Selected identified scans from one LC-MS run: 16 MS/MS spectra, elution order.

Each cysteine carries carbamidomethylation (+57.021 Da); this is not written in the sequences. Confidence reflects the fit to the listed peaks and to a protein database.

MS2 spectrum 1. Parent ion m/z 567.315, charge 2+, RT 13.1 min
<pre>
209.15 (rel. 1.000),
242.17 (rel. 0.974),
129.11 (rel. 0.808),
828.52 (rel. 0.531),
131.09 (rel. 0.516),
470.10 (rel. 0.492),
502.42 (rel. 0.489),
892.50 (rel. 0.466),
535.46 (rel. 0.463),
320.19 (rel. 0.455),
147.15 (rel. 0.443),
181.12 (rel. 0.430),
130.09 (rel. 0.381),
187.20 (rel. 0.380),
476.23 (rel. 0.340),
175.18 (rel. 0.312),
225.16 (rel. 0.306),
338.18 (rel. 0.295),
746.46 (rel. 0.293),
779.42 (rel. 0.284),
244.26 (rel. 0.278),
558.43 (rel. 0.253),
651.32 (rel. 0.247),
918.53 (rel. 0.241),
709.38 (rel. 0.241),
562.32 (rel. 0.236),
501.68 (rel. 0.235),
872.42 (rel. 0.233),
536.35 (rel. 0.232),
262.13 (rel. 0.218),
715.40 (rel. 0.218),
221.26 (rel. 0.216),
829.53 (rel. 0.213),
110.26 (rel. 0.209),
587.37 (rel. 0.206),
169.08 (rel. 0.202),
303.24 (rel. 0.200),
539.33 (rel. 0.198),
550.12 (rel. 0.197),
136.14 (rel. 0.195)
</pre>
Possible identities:
  LQLKDEM[+15.9949]LK	0.99
Calculated monoisotopic mass: 1132.6162 Da
Peak labels: [(147.15, "y(1) +K"), (651.32, "y(5)"), (779.42, "y(6) +K"), (892.50, "y(7) +L"), (242.17, "b(2) +LQ"), (129.11, "y(1)-H2O"), (225.16, "b(2)-NH3"), (338.18, "b(3)-NH3"), (709.38, "b(6)-H2O"), (558.43, "p-H2O^2")]

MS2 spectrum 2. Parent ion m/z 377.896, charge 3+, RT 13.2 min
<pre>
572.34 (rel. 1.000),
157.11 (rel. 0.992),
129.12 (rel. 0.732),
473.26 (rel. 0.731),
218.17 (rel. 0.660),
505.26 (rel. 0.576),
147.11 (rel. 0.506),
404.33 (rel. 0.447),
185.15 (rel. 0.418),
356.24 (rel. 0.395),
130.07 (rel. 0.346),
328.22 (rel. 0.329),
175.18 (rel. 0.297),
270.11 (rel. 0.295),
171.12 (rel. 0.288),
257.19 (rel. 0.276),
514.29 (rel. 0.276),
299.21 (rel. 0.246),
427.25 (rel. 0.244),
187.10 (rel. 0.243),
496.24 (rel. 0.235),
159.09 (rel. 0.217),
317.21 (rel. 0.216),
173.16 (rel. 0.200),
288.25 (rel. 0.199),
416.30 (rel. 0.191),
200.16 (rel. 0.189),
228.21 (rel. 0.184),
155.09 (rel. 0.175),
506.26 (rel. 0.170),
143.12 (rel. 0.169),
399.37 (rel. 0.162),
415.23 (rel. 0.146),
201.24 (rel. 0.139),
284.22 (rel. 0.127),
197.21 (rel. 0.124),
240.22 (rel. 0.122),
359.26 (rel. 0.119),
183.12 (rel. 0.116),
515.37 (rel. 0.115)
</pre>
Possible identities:
  KGAVASLTSVAK	0.99
Calculated monoisotopic mass: 1130.6659 Da
Peak labels: [(147.11, "y(1) +K"), (218.17, "y(2) +A"), (317.21, "y(3) +V"), (159.09, "y(3)^2"), (404.33, "y(4) +S"), (505.26, "y(5) +T"), (257.19, "b(3) +KGA"), (356.24, "b(4) +V"), (427.25, "b(5) +A"), (514.29, "b(6) +S"), (200.16, "y(2)-H2O"), (299.21, "y(3)-H2O"), (129.12, "y(1)-H2O or b(3)^2"), (399.37, "b(9)-H2O^2 or a(5)"), (506.26, "y(5) isotope"), (515.37, "b(6) isotope")]

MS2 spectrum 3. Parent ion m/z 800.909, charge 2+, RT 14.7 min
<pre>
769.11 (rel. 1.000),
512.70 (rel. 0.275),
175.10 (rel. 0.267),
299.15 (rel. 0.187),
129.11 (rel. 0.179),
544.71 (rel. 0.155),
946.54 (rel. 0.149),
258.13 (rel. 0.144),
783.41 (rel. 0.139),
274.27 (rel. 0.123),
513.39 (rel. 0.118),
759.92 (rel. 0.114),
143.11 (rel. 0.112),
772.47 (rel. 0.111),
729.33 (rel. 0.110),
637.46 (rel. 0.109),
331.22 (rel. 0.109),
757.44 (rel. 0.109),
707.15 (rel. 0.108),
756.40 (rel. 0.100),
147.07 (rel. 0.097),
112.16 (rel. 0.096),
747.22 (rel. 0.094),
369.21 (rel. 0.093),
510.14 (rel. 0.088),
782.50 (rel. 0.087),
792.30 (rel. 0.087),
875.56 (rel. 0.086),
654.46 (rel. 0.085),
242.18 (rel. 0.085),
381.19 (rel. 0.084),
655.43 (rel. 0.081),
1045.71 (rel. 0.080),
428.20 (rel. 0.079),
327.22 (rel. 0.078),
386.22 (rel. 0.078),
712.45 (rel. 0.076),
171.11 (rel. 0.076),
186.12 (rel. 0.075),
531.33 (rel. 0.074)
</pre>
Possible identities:
  LQGVDSVM[+15.9949]TPPERR	0.90
Calculated monoisotopic mass: 1599.8039 Da
Peak labels: [(175.10, "y(1) +R"), (331.22, "y(2) +R"), (654.46, "y(5) +PPE"), (544.71, "y(9)^2"), (242.18, "b(2) +LQ"), (299.15, "b(3) +G"), (513.39, "b(5) +VD"), (381.19, "b(4)-NH3")]

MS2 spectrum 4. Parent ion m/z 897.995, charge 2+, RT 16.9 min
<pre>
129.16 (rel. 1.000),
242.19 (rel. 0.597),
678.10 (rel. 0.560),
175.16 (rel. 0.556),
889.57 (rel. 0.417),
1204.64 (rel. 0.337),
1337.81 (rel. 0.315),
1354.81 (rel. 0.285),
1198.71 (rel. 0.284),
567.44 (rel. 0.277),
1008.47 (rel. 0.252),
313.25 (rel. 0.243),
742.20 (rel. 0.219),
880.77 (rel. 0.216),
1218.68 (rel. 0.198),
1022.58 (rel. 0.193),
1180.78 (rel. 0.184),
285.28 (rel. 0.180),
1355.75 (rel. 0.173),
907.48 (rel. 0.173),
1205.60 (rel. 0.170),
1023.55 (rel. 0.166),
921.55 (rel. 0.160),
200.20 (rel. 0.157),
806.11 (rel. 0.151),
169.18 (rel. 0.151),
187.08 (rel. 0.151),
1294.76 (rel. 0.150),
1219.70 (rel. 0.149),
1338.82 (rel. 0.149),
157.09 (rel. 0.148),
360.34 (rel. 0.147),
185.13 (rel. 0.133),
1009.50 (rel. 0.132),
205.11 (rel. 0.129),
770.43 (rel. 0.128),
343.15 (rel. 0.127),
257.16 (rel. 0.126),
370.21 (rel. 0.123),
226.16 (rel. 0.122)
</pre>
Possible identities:
  ALGAKPQINAEEEIRR	0.90
Calculated monoisotopic mass: 1793.9748 Da
Peak labels: [(175.16, "y(1) +R"), (1354.81, "y(11)"), (678.10, "y(11)^2"), (742.20, "y(12)^2 +K"), (806.11, "y(14)^2 +GA"), (185.13, "b(2) +AL"), (242.19, "b(3) +G"), (313.25, "b(4) +A"), (1337.81, "y(11)-NH3"), (1204.64, "b(12)-H2O"), (285.28, "a(4)"), (157.09, "a(2) or y(1)-H2O"), (1205.60, "b(12)-H2O isotope"), (1338.82, "y(11)-NH3 isotope"), (1355.75, "y(11) isotope")]

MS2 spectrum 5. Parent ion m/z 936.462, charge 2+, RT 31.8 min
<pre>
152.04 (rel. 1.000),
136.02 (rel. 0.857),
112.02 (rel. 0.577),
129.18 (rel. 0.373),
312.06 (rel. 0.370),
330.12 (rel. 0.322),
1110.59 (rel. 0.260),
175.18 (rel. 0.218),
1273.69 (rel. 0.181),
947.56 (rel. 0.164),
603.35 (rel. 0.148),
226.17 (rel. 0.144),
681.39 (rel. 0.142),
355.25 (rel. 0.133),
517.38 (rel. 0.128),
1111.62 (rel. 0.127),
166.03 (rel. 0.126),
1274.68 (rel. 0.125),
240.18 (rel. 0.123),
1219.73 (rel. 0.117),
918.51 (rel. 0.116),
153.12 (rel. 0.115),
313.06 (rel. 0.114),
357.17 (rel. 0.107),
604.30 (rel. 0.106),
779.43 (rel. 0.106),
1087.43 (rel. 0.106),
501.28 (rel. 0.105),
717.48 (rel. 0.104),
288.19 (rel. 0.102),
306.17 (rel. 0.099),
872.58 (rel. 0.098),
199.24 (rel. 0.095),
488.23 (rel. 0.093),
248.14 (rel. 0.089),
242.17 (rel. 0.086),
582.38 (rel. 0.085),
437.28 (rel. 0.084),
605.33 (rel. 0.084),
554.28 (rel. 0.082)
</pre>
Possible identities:
  KLDNQYYTEAEASLAR	0.99
Calculated monoisotopic mass: 1870.9061 Da
Peak labels: [(175.18, "y(1) +R"), (517.38, "y(5)"), (717.48, "y(7) +AE"), (947.56, "y(9) +TE"), (1110.59, "y(10) +Y"), (1273.69, "y(11) +Y"), (872.58, "y(15)^2"), (242.17, "b(2) +KL"), (357.17, "b(3) +D"), (582.38, "b(5)-NH3"), (136.02, "imm. Y"), (1111.62, "y(10) isotope"), (1274.68, "y(11) isotope")]

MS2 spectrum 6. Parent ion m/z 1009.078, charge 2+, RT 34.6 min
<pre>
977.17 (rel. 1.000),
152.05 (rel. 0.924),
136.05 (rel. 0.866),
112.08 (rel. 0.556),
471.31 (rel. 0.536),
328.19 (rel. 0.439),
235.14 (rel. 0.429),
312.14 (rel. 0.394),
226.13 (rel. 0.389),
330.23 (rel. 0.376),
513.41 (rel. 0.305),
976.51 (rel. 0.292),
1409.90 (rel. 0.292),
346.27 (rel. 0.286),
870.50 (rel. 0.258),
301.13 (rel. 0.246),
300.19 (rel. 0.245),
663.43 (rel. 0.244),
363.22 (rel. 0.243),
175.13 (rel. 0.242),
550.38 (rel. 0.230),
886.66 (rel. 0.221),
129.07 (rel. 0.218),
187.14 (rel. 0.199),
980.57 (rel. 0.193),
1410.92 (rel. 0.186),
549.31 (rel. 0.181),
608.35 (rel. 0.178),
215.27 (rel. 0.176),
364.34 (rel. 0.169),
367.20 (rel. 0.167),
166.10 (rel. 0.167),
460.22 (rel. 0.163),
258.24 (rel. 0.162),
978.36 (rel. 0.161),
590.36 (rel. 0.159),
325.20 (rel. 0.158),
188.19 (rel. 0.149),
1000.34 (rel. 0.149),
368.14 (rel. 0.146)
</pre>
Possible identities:
  RKLDELDLIVVDHPQVK	0.90
Calculated monoisotopic mass: 2016.1368 Da
Peak labels: [(471.31, "y(4)"), (608.35, "y(5) +H"), (513.41, "b(4)"), (870.50, "b(7) +ELD"), (1409.90, "b(12)"), (886.66, "b(15)^2 +HPQ"), (590.36, "y(5)-H2O"), (129.07, "a(1) or y(1)-H2O"), (1000.34, "p-H2O^2"), (1410.92, "b(12) isotope")]

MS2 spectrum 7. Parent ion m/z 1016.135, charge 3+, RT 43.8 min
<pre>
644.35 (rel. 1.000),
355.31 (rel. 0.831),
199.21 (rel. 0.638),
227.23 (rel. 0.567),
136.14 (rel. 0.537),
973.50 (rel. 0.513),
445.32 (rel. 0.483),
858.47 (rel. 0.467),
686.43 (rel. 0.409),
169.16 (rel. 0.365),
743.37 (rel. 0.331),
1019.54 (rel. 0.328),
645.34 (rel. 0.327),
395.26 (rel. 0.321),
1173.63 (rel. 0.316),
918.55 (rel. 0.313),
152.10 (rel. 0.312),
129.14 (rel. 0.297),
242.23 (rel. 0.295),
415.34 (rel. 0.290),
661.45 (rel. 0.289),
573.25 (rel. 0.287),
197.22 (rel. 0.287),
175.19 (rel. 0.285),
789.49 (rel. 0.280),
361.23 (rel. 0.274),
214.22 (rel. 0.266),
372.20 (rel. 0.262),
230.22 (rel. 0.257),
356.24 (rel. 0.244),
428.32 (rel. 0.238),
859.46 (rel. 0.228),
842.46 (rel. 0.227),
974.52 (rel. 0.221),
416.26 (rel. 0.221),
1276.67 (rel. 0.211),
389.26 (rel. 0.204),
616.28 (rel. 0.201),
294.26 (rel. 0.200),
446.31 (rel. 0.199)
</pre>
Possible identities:
  IMTGAPVPEGCEAVVMQEQTEQTDNGVR	0.90
Calculated monoisotopic mass: 3045.3842 Da
Peak labels: [(175.19, "y(1) +R"), (445.32, "y(4) +NGV"), (661.45, "y(6) +TD"), (789.49, "y(7) +Q"), (395.26, "y(7)^2"), (918.55, "y(8) +E"), (1019.54, "y(9) +T"), (1276.67, "y(11) +EQ"), (428.32, "y(4)-NH3"), (644.35, "y(6)-NH3"), (227.23, "b(2)-H2O"), (446.31, "y(4) isotope"), (645.34, "y(6)-NH3 isotope")]

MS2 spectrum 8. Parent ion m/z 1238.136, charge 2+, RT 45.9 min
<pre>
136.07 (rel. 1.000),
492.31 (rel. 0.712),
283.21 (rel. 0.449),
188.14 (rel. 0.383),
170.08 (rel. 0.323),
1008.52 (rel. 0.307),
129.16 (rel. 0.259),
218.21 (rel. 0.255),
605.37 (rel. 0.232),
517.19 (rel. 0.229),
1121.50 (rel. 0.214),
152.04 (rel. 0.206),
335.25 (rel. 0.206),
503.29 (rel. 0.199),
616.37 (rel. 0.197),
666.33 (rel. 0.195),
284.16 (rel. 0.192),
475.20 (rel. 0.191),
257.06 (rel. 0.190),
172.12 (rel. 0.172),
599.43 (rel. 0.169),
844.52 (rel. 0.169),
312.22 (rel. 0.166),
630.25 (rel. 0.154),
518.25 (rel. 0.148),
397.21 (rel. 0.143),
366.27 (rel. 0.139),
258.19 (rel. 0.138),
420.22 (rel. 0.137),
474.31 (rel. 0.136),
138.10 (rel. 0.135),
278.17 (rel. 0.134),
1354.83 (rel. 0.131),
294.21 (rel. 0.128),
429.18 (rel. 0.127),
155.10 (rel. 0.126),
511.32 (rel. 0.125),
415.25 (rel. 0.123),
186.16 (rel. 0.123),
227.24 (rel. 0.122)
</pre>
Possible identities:
  LDHHYLNDIPGLENPTSEVLAK	0.90
Calculated monoisotopic mass: 2474.2442 Da
Peak labels: [(218.21, "y(2) +AK"), (844.52, "y(8)"), (1354.83, "y(13)"), (366.27, "b(3) +LDH"), (503.29, "b(4) +H"), (666.33, "b(5) +Y"), (1008.52, "b(8) +LND"), (1121.50, "b(9) +I"), (129.16, "y(1)-H2O"), (475.20, "a(4)"), (136.07, "imm. Y")]

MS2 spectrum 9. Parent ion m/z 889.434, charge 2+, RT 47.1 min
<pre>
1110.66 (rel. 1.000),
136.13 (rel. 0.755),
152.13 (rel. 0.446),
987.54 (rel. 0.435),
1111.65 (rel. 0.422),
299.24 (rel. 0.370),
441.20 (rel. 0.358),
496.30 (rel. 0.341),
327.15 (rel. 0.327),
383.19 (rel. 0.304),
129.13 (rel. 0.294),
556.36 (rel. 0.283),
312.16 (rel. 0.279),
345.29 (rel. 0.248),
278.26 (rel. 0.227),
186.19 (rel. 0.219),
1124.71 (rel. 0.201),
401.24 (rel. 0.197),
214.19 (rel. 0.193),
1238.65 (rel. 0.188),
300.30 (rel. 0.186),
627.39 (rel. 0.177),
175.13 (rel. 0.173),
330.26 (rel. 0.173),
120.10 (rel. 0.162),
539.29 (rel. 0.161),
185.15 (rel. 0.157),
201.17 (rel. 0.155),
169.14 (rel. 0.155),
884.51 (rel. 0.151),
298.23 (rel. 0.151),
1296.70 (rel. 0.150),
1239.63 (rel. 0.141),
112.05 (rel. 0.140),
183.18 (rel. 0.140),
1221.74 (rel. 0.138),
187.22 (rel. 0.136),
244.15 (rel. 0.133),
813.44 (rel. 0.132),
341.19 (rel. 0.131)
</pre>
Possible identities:
  YYNVQPEAWAPLGGGR	0.99
Calculated monoisotopic mass: 1776.8584 Da
Peak labels: [(175.13, "y(1) +R"), (556.36, "y(6)"), (627.39, "y(7) +A"), (813.44, "y(8) +W"), (884.51, "y(9) +A"), (1110.66, "y(11) +PE"), (1238.65, "y(12) +Q"), (327.15, "b(2) +YY"), (441.20, "b(3) +N"), (214.19, "y(2)-H2O"), (539.29, "y(6)-NH3"), (299.24, "a(2)"), (1111.65, "y(11) isotope"), (1239.63, "y(12) isotope")]

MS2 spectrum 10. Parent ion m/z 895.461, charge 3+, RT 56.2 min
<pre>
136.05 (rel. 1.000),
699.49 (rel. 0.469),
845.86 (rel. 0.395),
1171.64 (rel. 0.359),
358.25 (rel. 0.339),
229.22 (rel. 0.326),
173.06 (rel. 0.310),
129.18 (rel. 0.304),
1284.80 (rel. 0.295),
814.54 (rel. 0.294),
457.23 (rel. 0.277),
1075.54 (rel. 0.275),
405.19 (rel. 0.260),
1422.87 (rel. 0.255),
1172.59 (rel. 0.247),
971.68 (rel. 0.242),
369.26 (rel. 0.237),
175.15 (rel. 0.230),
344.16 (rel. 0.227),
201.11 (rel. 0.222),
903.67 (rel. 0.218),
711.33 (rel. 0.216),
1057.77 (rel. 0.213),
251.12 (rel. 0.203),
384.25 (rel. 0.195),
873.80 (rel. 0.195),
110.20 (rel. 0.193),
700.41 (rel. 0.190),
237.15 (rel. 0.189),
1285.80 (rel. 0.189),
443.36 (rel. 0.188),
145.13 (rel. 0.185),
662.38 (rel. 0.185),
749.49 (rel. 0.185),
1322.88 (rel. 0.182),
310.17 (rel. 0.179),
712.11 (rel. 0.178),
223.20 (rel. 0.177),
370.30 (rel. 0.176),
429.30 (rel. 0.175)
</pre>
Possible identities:
  ATYSINNDGITLHLNGADDLGLIQR	0.90
Calculated monoisotopic mass: 2683.3566 Da
Peak labels: [(175.15, "y(1) +R"), (699.49, "y(6)"), (814.54, "y(7) +D"), (1057.77, "y(10) +GAD"), (1171.64, "y(11) +N"), (1284.80, "y(12) +L"), (903.67, "y(17)^2"), (1075.54, "y(20)^2 +NND"), (173.06, "b(2) +AT"), (405.19, "b(4)-H2O"), (145.13, "a(2)"), (711.33, "y(13)^2 or y(20)-H2O^3"), (110.20, "imm. H"), (136.05, "imm. Y"), (700.41, "y(6) isotope"), (1172.59, "y(11) isotope"), (1285.80, "y(12) isotope")]

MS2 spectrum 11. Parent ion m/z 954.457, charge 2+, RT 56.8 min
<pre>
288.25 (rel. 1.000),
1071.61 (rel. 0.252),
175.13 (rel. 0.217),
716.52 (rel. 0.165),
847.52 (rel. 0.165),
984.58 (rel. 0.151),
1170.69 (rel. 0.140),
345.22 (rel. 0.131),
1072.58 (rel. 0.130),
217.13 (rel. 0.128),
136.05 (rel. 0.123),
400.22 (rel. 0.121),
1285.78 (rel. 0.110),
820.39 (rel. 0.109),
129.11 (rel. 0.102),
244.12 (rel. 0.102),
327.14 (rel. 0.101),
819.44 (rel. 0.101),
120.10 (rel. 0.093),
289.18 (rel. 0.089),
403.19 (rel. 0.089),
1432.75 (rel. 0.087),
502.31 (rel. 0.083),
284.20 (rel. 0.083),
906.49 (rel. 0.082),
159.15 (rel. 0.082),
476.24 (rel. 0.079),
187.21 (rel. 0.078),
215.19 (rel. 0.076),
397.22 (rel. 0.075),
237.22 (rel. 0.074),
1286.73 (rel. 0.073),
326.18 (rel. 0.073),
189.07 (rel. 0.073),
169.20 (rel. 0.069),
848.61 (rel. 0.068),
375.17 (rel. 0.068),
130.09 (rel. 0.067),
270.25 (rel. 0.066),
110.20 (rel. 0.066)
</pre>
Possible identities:
  TDAGMFDVSHMTIVDLR	0.99
Calculated monoisotopic mass: 1906.8917 Da
Peak labels: [(175.13, "y(1) +R"), (288.25, "y(2) +L"), (403.19, "y(3) +D"), (502.31, "y(4) +V"), (716.52, "y(6) +TI"), (847.52, "y(7) +M"), (984.58, "y(8) +H"), (1071.61, "y(9) +S"), (1170.69, "y(10) +V"), (1285.78, "y(11) +D"), (1432.75, "y(12) +F"), (217.13, "b(2) +TD"), (345.22, "b(4) +AG"), (476.24, "b(5) +M"), (327.14, "b(4)-H2O"), (819.44, "b(8)-H2O"), (820.39, "b(8)-NH3"), (906.49, "b(9)-H2O"), (189.07, "a(2)"), (110.20, "imm. H"), (120.10, "imm. F"), (848.61, "y(7) isotope"), (1072.58, "y(9) isotope"), (1286.73, "y(11) isotope")]

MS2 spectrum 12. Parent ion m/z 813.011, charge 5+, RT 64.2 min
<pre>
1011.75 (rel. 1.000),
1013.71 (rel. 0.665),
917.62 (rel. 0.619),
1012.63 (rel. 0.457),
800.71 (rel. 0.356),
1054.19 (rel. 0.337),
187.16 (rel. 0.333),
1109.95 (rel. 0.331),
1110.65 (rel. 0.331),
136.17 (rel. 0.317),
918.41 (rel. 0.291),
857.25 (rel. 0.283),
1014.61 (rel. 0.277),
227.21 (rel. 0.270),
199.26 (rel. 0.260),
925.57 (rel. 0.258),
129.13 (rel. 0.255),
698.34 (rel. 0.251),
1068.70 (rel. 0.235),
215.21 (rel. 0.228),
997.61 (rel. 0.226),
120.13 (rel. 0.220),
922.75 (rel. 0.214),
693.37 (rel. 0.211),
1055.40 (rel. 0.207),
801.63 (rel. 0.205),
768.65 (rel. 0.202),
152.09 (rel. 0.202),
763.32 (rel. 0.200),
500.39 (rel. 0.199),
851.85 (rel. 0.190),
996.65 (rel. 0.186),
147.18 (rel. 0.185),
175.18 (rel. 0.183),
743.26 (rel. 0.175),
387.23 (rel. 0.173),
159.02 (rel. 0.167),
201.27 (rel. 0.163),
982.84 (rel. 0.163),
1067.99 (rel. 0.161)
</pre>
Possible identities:
  SDTQRELEETIRPYDMGITLLDVNFQAARPPEEVK	0.90
Calculated monoisotopic mass: 4060.0212 Da
Peak labels: [(147.18, "y(1) +K"), (698.34, "y(6)"), (925.57, "y(8) +AR"), (996.65, "y(9) +A"), (693.37, "y(12)^2 +NFQ"), (800.71, "y(14)^2 +DV"), (857.25, "y(15)^2 +L"), (917.62, "b(15)^2"), (982.84, "b(16)^2 +M"), (1011.75, "b(17)^2 +G"), (1067.99, "b(18)^2 +I"), (129.13, "y(1)-H2O"), (175.18, "a(2)"), (120.13, "imm. F"), (136.17, "imm. Y")]

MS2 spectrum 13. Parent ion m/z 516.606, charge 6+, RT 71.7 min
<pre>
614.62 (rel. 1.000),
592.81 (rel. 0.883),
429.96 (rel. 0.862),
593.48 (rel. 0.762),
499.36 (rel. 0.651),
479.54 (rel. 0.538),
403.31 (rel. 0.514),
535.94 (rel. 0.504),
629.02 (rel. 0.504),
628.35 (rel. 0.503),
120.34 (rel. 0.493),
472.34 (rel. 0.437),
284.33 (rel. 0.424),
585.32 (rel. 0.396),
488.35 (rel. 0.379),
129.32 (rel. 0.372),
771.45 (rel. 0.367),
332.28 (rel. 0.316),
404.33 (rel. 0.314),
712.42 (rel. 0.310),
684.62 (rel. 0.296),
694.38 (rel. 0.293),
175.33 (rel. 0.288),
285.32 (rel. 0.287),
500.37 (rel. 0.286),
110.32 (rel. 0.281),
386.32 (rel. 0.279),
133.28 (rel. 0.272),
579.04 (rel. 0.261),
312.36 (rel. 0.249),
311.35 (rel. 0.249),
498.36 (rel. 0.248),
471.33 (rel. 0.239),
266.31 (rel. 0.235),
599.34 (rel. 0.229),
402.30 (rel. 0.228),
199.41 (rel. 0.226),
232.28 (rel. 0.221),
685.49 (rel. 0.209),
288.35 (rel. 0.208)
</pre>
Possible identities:
  SDRIDRDVINALIAGHFADPFSVLGMHK	0.90
Calculated monoisotopic mass: 3093.5818 Da
Peak labels: [(284.33, "y(2) +HK"), (585.32, "y(5) +LGM"), (684.62, "y(6) +V"), (771.45, "y(7) +S"), (386.32, "y(7)^2"), (429.96, "b(7)^2"), (479.54, "b(8)^2 +V"), (535.94, "b(9)^2 +I"), (592.81, "b(10)^2 +N"), (628.35, "b(11)^2 +A"), (694.38, "b(19)^3"), (266.31, "y(2)-H2O"), (472.34, "y(4) or b(4)"), (110.32, "imm. H"), (120.34, "imm. F")]

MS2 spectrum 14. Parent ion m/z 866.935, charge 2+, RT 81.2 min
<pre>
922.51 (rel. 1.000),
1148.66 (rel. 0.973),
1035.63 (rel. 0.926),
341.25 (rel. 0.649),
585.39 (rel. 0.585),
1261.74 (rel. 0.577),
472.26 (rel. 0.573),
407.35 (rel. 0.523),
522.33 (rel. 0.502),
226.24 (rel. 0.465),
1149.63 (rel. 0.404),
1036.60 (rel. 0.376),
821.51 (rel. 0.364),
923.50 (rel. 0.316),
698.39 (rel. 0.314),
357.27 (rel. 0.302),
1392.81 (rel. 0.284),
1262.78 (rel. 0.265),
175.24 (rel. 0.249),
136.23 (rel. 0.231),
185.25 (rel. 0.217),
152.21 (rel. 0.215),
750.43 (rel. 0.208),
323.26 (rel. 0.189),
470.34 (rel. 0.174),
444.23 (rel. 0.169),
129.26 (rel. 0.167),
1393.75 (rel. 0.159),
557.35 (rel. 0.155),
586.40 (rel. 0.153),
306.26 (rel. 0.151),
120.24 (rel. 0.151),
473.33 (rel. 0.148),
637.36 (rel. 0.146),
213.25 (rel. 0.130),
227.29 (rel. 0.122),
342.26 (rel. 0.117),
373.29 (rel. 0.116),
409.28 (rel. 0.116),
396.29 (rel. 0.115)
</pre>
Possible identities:
  DPQMLLITAIDDTMR	0.99
Calculated monoisotopic mass: 1731.8535 Da
Peak labels: [(175.24, "y(1) +R"), (306.26, "y(2) +M"), (407.35, "y(3) +T"), (522.33, "y(4) +D"), (637.36, "y(5) +D"), (750.43, "y(6) +I"), (821.51, "y(7) +A"), (922.51, "y(8) +T"), (1035.63, "y(9) +I"), (1148.66, "y(10) +L"), (1261.74, "y(11) +L"), (1392.81, "y(12) +M"), (213.25, "b(2) +DP"), (341.25, "b(3) +Q"), (472.26, "b(4) +M"), (585.39, "b(5) +L"), (698.39, "b(6) +L"), (323.26, "b(3)-H2O"), (185.25, "a(2)"), (444.23, "a(4)"), (557.35, "a(5)"), (473.33, "b(4) isotope"), (586.40, "b(5) isotope"), (923.50, "y(8) isotope"), (1036.60, "y(9) isotope"), (1149.63, "y(10) isotope"), (1262.78, "y(11) isotope"), (1393.75, "y(12) isotope")]

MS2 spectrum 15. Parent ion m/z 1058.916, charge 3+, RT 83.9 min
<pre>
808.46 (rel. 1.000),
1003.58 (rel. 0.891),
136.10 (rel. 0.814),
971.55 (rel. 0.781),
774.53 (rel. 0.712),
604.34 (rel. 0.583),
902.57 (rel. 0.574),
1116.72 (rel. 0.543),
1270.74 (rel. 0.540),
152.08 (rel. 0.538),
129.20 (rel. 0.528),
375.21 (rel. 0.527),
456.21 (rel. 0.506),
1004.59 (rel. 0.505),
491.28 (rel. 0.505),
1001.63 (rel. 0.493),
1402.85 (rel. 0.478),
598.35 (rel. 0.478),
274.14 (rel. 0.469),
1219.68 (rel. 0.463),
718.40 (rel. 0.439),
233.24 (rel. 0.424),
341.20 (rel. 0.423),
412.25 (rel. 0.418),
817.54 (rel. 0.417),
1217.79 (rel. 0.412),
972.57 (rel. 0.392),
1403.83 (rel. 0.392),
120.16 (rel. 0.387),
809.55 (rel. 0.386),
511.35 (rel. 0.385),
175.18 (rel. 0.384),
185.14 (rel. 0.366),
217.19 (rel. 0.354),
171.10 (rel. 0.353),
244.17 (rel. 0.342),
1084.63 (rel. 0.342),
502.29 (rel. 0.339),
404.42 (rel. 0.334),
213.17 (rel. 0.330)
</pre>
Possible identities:
  VPHIGDVVLAIGNPYNLGQTITQGIISATGR	0.90
Calculated monoisotopic mass: 3173.7197 Da
Peak labels: [(175.18, "y(1) +R"), (404.42, "y(4) +ATG"), (491.28, "y(5) +S"), (604.34, "y(6) +I"), (774.53, "y(8) +GI"), (902.57, "y(9) +Q"), (1003.58, "y(10) +T"), (502.29, "y(10)^2"), (1116.72, "y(11) +I"), (1217.79, "y(12) +T"), (1402.85, "y(14) +GQ"), (718.40, "b(7)"), (817.54, "b(8) +V"), (1001.63, "b(10) +LA"), (136.10, "imm. Y"), (1004.59, "y(10) isotope"), (1403.83, "y(14) isotope")]

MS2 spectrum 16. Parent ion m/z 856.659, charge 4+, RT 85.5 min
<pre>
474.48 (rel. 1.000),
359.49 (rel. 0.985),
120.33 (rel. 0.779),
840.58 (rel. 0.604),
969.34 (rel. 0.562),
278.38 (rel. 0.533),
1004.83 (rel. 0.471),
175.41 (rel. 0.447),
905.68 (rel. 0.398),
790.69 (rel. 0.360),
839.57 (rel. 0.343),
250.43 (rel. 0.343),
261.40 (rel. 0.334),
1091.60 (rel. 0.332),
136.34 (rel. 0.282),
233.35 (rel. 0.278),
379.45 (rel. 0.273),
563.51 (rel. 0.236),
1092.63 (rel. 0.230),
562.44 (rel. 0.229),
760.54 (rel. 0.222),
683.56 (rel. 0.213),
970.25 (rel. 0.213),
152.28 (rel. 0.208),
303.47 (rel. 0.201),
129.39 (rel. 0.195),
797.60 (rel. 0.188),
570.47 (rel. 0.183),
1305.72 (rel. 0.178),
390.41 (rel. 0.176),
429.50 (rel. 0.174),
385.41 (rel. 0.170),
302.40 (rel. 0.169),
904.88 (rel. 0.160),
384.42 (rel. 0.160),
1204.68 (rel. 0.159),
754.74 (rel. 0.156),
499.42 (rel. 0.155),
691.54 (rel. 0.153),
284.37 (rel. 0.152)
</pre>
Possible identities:
  NYTPYEGDESFLAGATEATTTLWDKVMEGVK	0.90
Calculated monoisotopic mass: 3422.5864 Da
Peak labels: [(303.47, "y(3) +GVK"), (152.28, "y(3)^2"), (563.51, "y(5) +ME"), (790.69, "y(7) +KV"), (905.68, "y(8) +D"), (1091.60, "y(9) +W"), (1204.68, "y(10) +L"), (1305.72, "y(11) +T"), (754.74, "y(13)^2 +TT"), (969.34, "y(18)^2"), (1004.83, "y(19)^2 +A"), (278.38, "b(2) +NY"), (379.45, "b(3) +T"), (129.39, "y(1)-H2O"), (261.40, "b(2)-NH3"), (250.43, "a(2)"), (797.60, "a(7)"), (120.33, "imm. F"), (136.34, "imm. Y"), (1092.63, "y(9) isotope")]

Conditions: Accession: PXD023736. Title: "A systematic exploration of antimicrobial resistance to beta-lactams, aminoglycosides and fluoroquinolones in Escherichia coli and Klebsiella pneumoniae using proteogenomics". The specimen is from Escherichia coli. The sample: material: cell pellet; medium: Mueller-Hinton II broth; time: overnight culture. Digestion: trypsin. Peptides were fragmented with HCD and the spectra were recorded on Orbitrap Fusion Lumos. MS2 resolution: low (0.5 m/z tolerance).